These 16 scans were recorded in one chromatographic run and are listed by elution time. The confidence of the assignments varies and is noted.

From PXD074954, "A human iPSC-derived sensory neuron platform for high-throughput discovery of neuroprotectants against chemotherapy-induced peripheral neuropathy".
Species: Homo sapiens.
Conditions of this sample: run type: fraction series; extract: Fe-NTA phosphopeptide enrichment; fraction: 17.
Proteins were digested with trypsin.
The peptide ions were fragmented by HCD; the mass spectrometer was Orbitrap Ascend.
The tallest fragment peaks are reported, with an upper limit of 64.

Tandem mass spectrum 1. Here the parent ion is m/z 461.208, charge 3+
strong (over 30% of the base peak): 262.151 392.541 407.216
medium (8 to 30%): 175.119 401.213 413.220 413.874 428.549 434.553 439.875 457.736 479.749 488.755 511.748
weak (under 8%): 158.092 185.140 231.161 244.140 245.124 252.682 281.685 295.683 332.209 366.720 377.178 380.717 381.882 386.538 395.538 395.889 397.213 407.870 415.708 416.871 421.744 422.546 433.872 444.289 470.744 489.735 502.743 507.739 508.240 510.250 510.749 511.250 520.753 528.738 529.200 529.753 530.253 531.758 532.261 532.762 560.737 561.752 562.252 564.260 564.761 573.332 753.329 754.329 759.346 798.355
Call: (tmtpro)-RETS(ph)M(ox)DSR
How sure: likely, 75%
Runners-up: (tmtpro)-RET(ph)SM(ox)DSR (unlikely, 20%)
Explained peaks, taking the likeliest candidate: 175.12 is y1 +R, 262.15 is y2 +S, 377.18 is y3 +D, 231.16 is b1^2+ +(tmtpro)-R, 295.68 is b2^2+ +E, 560.74 is b6^2+, 158.09 is y1-NH3, 244.14 is y2-H2O, 245.12 is y2-NH3, 573.33 is b2-NH3, 380.72 is b4-H3PO4^2+, 511.75 is b6-H3PO4^2+, 428.55 is parent-H3PO4^3+, 439.88 is parent-CH4SO^3+

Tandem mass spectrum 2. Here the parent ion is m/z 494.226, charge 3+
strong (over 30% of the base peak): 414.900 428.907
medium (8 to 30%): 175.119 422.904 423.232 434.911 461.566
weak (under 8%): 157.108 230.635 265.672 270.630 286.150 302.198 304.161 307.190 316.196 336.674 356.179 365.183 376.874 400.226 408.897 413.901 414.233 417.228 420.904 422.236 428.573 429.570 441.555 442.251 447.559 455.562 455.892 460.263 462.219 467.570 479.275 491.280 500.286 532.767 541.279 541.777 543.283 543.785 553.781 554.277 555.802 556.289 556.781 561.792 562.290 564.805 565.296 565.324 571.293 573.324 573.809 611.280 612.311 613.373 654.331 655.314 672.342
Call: (tmtpro)-S(ph)RT(ph)PDRER
How sure: confident, 99%
Explained peaks: 175.12 is y1 +R, 304.16 is y2 +E, 460.26 is y3 +R, 230.64 is y3^2+, 672.34 is y5 +PD, 336.67 is y5^2+, 157.11 is y1-H2O, 286.15 is y2-H2O, 442.25 is y3-H2O, 654.33 is y5-H2O, 655.31 is y5-NH3, 611.28 is b2-NH3, 265.67 is b2-H3PO4^2+, 356.18 is b3-H3PO4^2+, 462.22 is b5-H3PO4^2+, 461.57 is parent-H3PO4^3+

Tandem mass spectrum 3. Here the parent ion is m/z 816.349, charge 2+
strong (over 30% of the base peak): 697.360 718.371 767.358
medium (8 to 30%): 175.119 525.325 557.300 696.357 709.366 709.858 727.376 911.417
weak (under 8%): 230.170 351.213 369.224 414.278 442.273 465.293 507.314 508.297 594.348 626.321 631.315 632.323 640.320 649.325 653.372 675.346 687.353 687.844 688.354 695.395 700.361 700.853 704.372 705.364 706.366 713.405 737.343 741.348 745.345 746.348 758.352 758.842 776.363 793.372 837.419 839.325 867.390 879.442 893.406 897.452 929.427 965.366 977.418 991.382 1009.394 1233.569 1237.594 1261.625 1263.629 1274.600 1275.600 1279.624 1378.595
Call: (tmtpro)-HDS(ph)DTS(ph)PPRR
How sure: confident, 98%
Explained peaks: 175.12 is y1 +R, 525.33 is y4 +PPR, 793.37 is y6 +TS(ph), 442.27 is b1 +(tmtpro)-H, 557.30 is b2 +D, 839.33 is b4 +S(ph)D, 507.31 is y4-H2O, 508.30 is y4-NH3, 594.35 is y5-H3PO4, 695.40 is y6-H3PO4, 977.42 is y8-H3PO4, 626.32 is b3-H3PO4, 741.35 is b4-H3PO4, 1009.39 is b6-H3PO4, 414.28 is a1, 767.36 is parent-H3PO4^2+, 351.21 is PPR internal

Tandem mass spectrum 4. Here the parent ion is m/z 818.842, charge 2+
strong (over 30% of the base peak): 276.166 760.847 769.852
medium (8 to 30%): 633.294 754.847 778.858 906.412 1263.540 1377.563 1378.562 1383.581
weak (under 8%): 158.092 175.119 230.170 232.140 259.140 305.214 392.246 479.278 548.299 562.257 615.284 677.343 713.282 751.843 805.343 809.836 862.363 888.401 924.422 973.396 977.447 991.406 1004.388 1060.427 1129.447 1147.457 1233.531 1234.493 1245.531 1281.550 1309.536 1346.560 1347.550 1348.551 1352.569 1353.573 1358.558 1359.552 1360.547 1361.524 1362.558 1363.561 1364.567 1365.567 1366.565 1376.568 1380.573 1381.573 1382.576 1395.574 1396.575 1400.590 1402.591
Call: (tmtpro)-SSS(ph)EGGDAGNDTR
How sure: confident, 98%
Explained peaks: 175.12 is y1 +R, 276.17 is y2 +T, 562.26 is y5 +GND, 633.29 is y6 +A, 805.34 is y8 +GD, 862.36 is y9 +G, 991.41 is y10 +E, 392.25 is b1 +(tmtpro)-S, 479.28 is b2 +S, 1004.39 is b7, 1361.52 is b11, 158.09 is y1-NH3, 259.14 is y2-NH3, 615.28 is y6-H2O, 973.40 is y10-H2O, 1060.43 is y11-H3PO4, 1147.46 is y12-H3PO4, 548.30 is b3-H3PO4, 677.34 is b4-H3PO4, 906.41 is b7-H3PO4, 977.45 is b8-H3PO4, 1263.54 is b11-H3PO4, 769.85 is parent-H3PO4^2+, 809.84 is parent-H2O^2+, 305.21 is intact tag

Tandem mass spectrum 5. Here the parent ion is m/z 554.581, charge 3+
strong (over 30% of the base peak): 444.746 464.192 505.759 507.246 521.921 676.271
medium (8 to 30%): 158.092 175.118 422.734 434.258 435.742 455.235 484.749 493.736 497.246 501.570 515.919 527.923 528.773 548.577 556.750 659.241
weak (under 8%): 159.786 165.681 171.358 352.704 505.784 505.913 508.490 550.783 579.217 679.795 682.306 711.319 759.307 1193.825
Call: (tmtpro)-ENRTT(ph)PDC(cam)ER
How sure: probable, 90%
Runners-up: (tmtpro)-ENRT(ph)TPDC(cam)ER (unlikely, 5%)
Explained peaks, taking the likeliest candidate: 175.12 is y1 +R, 464.19 is y3 +C(cam)E, 579.22 is y4 +D, 676.27 is y5 +P, 434.26 is b1 +(tmtpro)-E, 352.70 is b3^2+ +NR, 493.74 is b5^2+ +TT(ph), 679.80 is b8^2+ +PDC(cam), 158.09 is y1-NH3, 659.24 is y5-NH3, 759.31 is y6-H3PO4, 444.75 is b5-H3PO4^2+, 550.78 is b7-H3PO4^2+, 521.92 is parent-H3PO4^3+, 548.58 is parent-H2O^3+

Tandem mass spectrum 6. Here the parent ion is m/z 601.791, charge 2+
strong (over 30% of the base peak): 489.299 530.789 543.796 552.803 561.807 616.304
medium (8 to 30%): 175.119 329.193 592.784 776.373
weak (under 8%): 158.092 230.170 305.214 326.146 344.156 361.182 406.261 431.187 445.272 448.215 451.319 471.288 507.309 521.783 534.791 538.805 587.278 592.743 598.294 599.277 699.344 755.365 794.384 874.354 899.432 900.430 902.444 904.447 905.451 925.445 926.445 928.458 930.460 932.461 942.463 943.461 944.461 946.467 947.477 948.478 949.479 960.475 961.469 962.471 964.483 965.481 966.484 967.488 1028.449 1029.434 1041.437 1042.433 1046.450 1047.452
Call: (tmtpro)-TT(ph)PASGER
How sure: confident, 99%
Explained peaks: 175.12 is y1 +R, 361.18 is y3 +GE, 448.22 is y4 +S, 616.30 is y6 +PA, 406.26 is b1 +(tmtpro)-T, 587.28 is b2 +T(ph), 755.37 is b4 +PA, 158.09 is y1-NH3, 344.16 is y3-NH3, 431.19 is y4-NH3, 598.29 is y6-H2O, 599.28 is y6-NH3, 699.34 is y7-H3PO4, 489.30 is b2-H3PO4, 552.80 is parent-H3PO4^2+, 592.78 is parent-H2O^2+, 305.21 is intact tag

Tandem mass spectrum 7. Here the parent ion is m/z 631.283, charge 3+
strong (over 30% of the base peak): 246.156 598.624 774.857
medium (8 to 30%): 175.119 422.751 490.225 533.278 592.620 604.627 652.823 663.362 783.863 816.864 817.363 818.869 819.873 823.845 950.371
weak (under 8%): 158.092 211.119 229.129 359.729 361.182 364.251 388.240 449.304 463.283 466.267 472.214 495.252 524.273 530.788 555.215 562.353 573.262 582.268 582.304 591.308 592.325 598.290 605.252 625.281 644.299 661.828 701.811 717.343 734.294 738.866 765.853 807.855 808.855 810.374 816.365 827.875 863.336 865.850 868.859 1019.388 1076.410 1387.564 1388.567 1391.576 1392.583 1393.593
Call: (tmtpro)-ASVRGS(ph)SEEDEDAR
How sure: confident, 98%
Explained peaks: 175.12 is y1 +R, 246.16 is y2 +A, 361.18 is y3 +D, 490.23 is y4 +E, 605.25 is y5 +D, 734.29 is y6 +E, 863.34 is y7 +E, 950.37 is y8 +S, 463.28 is b2 +(tmtpro)-AS, 562.35 is b3 +V, 359.73 is b4^2+ +R, 388.24 is b5^2+ +G, 644.30 is b9^2+, 701.81 is b10^2+ +D, 823.85 is b12^2+ +ED, 158.09 is y1-NH3, 229.13 is y2-NH3, 472.21 is y4-H2O, 1019.39 is y9-H3PO4, 1076.41 is y10-H3PO4, 422.75 is b6-H3PO4^2+, 466.27 is b7-H3PO4^2+, 530.79 is b8-H3PO4^2+, 652.82 is b10-H3PO4^2+, 717.34 is b11-H3PO4^2+, 774.86 is b12-H3PO4^2+, 810.37 is b13-H3PO4^2+, 598.62 is parent-H3PO4^3+, 625.28 is parent-H2O^3+

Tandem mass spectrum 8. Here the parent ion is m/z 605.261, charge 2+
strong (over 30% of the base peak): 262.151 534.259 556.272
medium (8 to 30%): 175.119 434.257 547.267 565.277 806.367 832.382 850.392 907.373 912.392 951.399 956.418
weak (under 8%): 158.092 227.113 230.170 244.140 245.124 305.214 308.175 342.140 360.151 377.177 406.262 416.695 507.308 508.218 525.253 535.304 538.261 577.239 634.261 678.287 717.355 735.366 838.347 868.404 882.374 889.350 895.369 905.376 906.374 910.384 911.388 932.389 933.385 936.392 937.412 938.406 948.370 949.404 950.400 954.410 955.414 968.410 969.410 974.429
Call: (tmtpro)-ETS(ph)MDSR
How sure: confident, 98%
Explained peaks: 175.12 is y1 +R, 262.15 is y2 +S, 377.18 is y3 +D, 508.22 is y4 +M, 434.26 is b1 +(tmtpro)-E, 535.30 is b2 +T, 948.37 is b5 +S(ph)MD, 158.09 is y1-NH3, 244.14 is y2-H2O, 245.12 is y2-NH3, 360.15 is y3-NH3, 577.24 is y5-H3PO4, 678.29 is y6-H3PO4, 735.37 is b4-H3PO4, 850.39 is b5-H3PO4, 406.26 is a1, 507.31 is a2, 556.27 is parent-H3PO4^2+, 305.21 is intact tag

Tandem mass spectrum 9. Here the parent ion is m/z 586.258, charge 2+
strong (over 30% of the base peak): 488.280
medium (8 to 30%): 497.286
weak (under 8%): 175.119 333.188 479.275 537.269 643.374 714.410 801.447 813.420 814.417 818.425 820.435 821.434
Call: (tmtpro)-T(ph)VSS(ph)ASR
How sure: unlikely, 30%
Runners-up: (tmtpro)-T(ph)VS(ph)SASR (unlikely, 30%); (tmtpro)-TVS(ph)S(ph)ASR (unlikely, 25%)
Explained peaks, taking the likeliest candidate: 175.12 is y1 +R, 333.19 is y3 +AS, 537.27 is parent-H3PO4^2+

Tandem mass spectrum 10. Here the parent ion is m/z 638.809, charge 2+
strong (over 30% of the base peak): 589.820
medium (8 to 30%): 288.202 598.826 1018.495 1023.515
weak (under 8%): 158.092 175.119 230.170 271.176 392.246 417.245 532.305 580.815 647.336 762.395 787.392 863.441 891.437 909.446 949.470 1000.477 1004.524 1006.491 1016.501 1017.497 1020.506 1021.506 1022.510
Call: (tmtpro)-SAS(ph)TEELR
How sure: probable, 95%
Explained peaks: 175.12 is y1 +R, 288.20 is y2 +L, 417.25 is y3 +E, 647.34 is y5 +TE, 392.25 is b1 +(tmtpro)-S, 158.09 is y1-NH3, 271.18 is y2-NH3, 787.39 is y7-H3PO4, 532.31 is b3-H3PO4, 762.40 is b5-H3PO4, 891.44 is b6-H3PO4, 1004.52 is b7-H3PO4, 589.82 is parent-H3PO4^2+

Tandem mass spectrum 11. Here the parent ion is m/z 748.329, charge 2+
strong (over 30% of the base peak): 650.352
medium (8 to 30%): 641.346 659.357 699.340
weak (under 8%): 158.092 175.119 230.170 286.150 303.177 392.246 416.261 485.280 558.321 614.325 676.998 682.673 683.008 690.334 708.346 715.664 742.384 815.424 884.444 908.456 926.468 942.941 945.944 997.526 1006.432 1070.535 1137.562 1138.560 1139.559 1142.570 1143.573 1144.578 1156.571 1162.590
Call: (tmtpro)-SPS(ph)QES(ph)IGAR
How sure: possible, 55%
Runners-up: (tmtpro)-S(ph)PSQES(ph)IGAR (possible, 45%)
Explained peaks, taking the likeliest candidate: 175.12 is y1 +R, 303.18 is y3 +GA, 416.26 is y4 +I, 392.25 is b1 +(tmtpro)-S, 158.09 is y1-NH3, 286.15 is y3-NH3, 485.28 is y5-H3PO4, 614.33 is y6-H3PO4, 742.38 is y7-H3PO4, 1006.43 is y9-H3PO4, 558.32 is b3-H3PO4, 815.42 is b5-H3PO4, 699.34 is parent-H3PO4^2+

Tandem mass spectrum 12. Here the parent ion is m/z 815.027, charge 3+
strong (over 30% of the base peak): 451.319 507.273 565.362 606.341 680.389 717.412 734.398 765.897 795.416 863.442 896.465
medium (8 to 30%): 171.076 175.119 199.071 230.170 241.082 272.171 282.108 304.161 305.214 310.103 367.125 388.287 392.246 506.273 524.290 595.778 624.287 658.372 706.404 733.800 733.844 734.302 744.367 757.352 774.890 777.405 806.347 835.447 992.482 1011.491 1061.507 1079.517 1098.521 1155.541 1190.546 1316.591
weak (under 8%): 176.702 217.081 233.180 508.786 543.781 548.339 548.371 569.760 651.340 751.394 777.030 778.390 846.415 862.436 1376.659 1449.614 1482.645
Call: (tmtpro)-SDVQEES(ph)EGSDTDDNK(tmtpro)
How sure: confident, 99%
Explained peaks: 451.32 is y1 +K(tmtpro), 565.36 is y2 +N, 680.39 is y3 +D, 795.42 is y4 +D, 896.47 is y5 +T, 1011.49 is y6 +D, 1098.52 is y7 +S, 1155.54 is y8 +G, 392.25 is b1 +(tmtpro)-S, 507.27 is b2 +D, 606.34 is b3 +V, 734.40 is b4 +Q, 863.44 is b5 +E, 992.48 is b6 +E, 548.34 is y2-NH3, 777.41 is y4-H2O, 778.39 is y4-NH3, 569.76 is y8-NH3^2+, 1482.65 is y11-H3PO4, 806.35 is y12-H3PO4^2+, 846.42 is b5-NH3, 1061.51 is b7-H3PO4, 1190.55 is b8-H3PO4, 706.40 is a4, 835.45 is a5, 199.07 is DT-H2O internal, 217.08 is DT internal, 305.21 is intact tag

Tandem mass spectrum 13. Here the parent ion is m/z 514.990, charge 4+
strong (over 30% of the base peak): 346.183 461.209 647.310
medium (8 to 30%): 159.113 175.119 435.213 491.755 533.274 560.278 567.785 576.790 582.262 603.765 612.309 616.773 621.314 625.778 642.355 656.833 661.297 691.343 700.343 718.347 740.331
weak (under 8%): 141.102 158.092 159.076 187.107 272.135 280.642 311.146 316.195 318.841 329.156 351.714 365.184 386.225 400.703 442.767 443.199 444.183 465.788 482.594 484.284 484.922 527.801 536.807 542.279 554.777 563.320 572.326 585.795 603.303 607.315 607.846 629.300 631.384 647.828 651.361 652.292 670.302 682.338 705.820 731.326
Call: (tmtpro)-S(ph)RTAS(ph)LTSAASVDGNR
How sure: likely, 75%
Runners-up: (tmtpro)-SRT(ph)AS(ph)LTSAASVDGNR (unlikely, 25%)
Explained peaks, taking the likeliest candidate: 175.12 is y1 +R, 346.18 is y3 +GN, 461.21 is y4 +D, 560.28 is y5 +V, 280.64 is y5^2+, 647.31 is y6 +S, 718.35 is y7 +A, 365.18 is b3^2+ +(tmtpro)-S(ph)RT, 400.70 is b4^2+ +A, 670.30 is b9^2+, 705.82 is b10^2+ +A, 158.09 is y1-NH3, 272.14 is y2-NH3, 329.16 is y3-NH3, 443.20 is y4-H2O, 444.18 is y4-NH3, 629.30 is y6-H2O, 700.34 is y7-H2O, 631.38 is b3-H3PO4, 316.20 is b3-H3PO4^2+, 351.71 is b4-H3PO4^2+, 435.21 is b5-H3PO4^2+, 491.76 is b6-H3PO4^2+, 542.28 is b7-H3PO4^2+, 582.26 is b7-H2O^2+, 585.80 is b8-H3PO4^2+, 625.78 is b8-H2O^2+, 621.31 is b9-H3PO4^2+, 661.30 is b9-H2O^2+, 656.83 is b10-H3PO4^2+, 740.33 is b11-H2O^2+, 159.08 is SA internal, 159.11 is SV-CO internal, 187.11 is SV internal

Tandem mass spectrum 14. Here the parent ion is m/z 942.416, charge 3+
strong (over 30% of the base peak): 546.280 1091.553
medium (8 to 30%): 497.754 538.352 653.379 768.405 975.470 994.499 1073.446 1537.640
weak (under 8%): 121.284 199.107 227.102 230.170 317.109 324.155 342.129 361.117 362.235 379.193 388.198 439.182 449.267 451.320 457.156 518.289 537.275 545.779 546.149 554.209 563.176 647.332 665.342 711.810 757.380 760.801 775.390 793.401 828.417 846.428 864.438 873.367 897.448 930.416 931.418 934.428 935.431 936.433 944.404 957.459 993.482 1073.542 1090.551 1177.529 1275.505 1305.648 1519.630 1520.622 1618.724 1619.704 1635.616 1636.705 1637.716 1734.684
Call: (tmtpro)-GSS(ph)EQAESDNMDVPPEDDSK(tmtpro)
How sure: probable, 95%
Explained peaks: 451.32 is y1 +K(tmtpro), 538.35 is y2 +S, 653.38 is y3 +D, 768.41 is y4 +D, 897.45 is y5 +E, 994.50 is y6 +P, 497.75 is y6^2+, 1091.55 is y7 +P, 546.28 is y7^2+, 1305.65 is y9 +DV, 362.24 is b1 +(tmtpro)-G, 449.27 is b2 +S, 873.37 is b5 +S(ph)EQ, 944.40 is b6 +A, 1073.45 is b7 +E, 1275.51 is b9 +SD, 1635.62 is b12 +NMD, 1734.68 is b13 +V, 1073.54 is y7-H2O, 537.28 is y7-H2O^2+, 518.29 is b3-H3PO4, 647.33 is b4-H3PO4, 775.39 is b5-H3PO4, 846.43 is b6-H3PO4, 975.47 is b7-H3PO4, 1177.53 is b9-H3PO4, 1537.64 is b12-H3PO4, 1636.71 is b13-H3PO4, 199.11 is PE-CO internal, 227.10 is PE internal, 317.11 is SDN internal, 324.16 is PPE internal, 342.13 is PED internal, 361.12 is DNM internal, 439.18 is PPED internal, 457.16 is PEDD internal, 554.21 is PPEDD internal, 1637.72 is b13-H3PO4 isotope

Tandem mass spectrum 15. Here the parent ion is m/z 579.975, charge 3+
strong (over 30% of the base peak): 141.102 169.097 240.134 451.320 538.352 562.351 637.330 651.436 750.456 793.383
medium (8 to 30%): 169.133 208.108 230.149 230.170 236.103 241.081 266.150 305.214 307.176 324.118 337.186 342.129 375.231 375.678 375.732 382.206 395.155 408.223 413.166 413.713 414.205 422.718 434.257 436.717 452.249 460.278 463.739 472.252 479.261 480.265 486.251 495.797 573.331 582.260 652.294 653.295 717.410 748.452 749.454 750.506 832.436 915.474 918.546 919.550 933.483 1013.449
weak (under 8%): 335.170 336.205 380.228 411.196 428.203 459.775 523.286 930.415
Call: (tmtpro)-M(ox)ANSS(ph)PVLSK(tmtpro)
How sure: likely, 75%
Runners-up: (tmtpro)-M(ox)ANS(ph)SPVLSK(tmtpro) (unlikely, 25%)
Explained peaks, taking the likeliest candidate: 451.32 is y1 +K(tmtpro), 538.35 is y2 +S, 651.44 is y3 +L, 750.51 is y4 +V, 452.25 is b1 +(tmtpro)-M(ox), 523.29 is b2 +A, 637.33 is b3 +N, 573.33 is b3-CH4SO, 793.38 is b5-H3PO4, 305.21 is intact tag

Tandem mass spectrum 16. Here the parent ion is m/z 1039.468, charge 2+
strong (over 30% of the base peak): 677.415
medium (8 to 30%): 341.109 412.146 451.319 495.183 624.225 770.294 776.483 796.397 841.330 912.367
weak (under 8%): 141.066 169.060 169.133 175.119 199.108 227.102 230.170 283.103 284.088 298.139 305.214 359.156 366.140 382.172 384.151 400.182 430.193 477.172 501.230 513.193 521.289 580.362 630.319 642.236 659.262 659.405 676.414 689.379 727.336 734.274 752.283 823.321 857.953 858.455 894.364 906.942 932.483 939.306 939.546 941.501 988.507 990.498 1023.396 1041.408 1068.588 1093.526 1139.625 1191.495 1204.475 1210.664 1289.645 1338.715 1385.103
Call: (ac)-S(ph)GDGATEQAAEYVPEK(tmtpro)
How sure: confident, 99%
Explained peaks: 451.32 is y1 +K(tmtpro), 580.36 is y2 +E, 677.42 is y3 +P, 776.48 is y4 +V, 939.55 is y5 +Y, 1068.59 is y6 +E, 1139.63 is y7 +A, 1210.66 is y8 +A, 1338.72 is y9 +Q, 939.31 is b9, 659.41 is y3-H2O, 169.06 is b2-H3PO4, 284.09 is b3-H3PO4, 341.11 is b4-H3PO4, 412.15 is b5-H3PO4, 513.19 is b6-H3PO4, 642.24 is b7-H3PO4, 770.29 is b8-H3PO4, 841.33 is b9-H3PO4, 912.37 is b10-H3PO4, 1041.41 is b11-H3PO4, 1204.48 is b12-H3PO4, 199.11 is PE-CO internal, 227.10 is PE internal, 359.16 is TEQ internal, 400.18 is EQAA internal, 430.19 is ATEQ internal, 305.21 is intact tag